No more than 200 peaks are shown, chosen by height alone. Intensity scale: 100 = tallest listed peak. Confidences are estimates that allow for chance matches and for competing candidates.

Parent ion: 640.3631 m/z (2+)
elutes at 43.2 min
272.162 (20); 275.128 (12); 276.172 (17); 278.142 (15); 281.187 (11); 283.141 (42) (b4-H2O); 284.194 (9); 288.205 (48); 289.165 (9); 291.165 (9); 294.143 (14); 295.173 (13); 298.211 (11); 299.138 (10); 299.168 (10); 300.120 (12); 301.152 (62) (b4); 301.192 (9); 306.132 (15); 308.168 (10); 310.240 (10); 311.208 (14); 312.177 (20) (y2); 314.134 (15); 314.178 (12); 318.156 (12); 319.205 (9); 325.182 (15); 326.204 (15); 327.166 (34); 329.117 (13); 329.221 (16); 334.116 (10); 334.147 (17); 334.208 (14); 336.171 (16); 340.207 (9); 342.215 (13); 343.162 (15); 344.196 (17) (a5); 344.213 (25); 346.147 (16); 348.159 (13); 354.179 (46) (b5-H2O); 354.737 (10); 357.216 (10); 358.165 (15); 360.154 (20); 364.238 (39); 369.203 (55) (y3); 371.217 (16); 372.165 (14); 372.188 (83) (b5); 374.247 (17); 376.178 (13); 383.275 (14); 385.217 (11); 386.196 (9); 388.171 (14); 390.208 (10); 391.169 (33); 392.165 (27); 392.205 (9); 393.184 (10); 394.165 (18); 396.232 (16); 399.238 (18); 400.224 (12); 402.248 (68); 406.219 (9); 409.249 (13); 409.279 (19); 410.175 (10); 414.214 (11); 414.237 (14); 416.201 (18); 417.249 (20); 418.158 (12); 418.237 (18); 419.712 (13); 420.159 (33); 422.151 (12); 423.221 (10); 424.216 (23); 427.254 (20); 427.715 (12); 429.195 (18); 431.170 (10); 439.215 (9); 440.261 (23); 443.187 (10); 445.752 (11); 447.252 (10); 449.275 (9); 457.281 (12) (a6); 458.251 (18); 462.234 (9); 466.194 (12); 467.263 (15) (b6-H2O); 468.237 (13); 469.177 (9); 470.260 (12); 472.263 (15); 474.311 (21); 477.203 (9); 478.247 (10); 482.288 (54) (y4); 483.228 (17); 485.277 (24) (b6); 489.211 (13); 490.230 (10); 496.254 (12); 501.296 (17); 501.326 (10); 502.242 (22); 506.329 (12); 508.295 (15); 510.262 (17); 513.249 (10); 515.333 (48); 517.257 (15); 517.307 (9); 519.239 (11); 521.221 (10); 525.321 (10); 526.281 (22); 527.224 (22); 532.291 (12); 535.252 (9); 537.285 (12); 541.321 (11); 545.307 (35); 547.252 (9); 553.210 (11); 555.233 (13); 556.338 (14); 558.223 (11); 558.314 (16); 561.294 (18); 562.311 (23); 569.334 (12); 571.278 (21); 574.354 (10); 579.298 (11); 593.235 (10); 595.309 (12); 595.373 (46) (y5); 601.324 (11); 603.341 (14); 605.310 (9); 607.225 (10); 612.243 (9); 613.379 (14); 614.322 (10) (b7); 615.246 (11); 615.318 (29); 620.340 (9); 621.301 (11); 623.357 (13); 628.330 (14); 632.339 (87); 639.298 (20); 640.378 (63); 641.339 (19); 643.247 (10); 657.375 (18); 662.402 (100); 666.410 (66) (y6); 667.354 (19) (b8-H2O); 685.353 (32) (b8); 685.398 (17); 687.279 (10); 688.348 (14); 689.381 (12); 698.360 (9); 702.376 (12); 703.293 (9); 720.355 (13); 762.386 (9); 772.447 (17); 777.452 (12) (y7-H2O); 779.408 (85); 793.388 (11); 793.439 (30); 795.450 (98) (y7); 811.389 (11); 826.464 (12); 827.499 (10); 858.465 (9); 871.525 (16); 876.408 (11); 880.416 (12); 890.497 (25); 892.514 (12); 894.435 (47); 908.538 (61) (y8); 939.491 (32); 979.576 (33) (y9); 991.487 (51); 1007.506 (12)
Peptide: ASAAAIEAIIGHR
Confidence: 99%
Precursor error: +5.6 ppm; Cleavages seen: 8 of 12; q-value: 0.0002; Residues whose order the peaks leave open: A1-A4, H12-R13

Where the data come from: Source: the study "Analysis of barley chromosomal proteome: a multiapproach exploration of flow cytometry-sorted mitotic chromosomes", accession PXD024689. The sample under study is from Hordeum vulgare. Sample conditions: strain: Morex. Proteins were cut into peptides with trypsin. Spectra from maXis.